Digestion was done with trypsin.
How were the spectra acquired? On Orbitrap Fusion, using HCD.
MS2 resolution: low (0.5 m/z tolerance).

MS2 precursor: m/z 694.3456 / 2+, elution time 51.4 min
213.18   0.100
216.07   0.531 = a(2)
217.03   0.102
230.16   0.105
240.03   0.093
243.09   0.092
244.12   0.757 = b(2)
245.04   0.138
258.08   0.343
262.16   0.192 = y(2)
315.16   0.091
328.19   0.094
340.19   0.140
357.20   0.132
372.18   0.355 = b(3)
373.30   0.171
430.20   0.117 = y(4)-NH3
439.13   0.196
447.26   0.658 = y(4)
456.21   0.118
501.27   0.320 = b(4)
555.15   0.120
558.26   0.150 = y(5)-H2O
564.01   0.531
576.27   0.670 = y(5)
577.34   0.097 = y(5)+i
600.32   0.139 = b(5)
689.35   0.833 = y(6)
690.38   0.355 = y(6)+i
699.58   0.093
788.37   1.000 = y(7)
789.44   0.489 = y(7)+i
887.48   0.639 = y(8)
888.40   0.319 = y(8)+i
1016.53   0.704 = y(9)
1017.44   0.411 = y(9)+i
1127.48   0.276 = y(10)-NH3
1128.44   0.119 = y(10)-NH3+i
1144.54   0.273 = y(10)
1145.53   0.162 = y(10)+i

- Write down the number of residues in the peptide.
  Its length is 12 residues.

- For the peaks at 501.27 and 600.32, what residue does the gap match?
  The gap equals 99.05 and corresponds to valine (V), which has a residue mass of 99.07.

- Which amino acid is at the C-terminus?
  That is lysine (K).

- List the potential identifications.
  GWQEVVIEGQDK
Match probability: 99%

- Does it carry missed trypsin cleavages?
  No site was missed.

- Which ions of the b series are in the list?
  b2, b3, b4 and b5.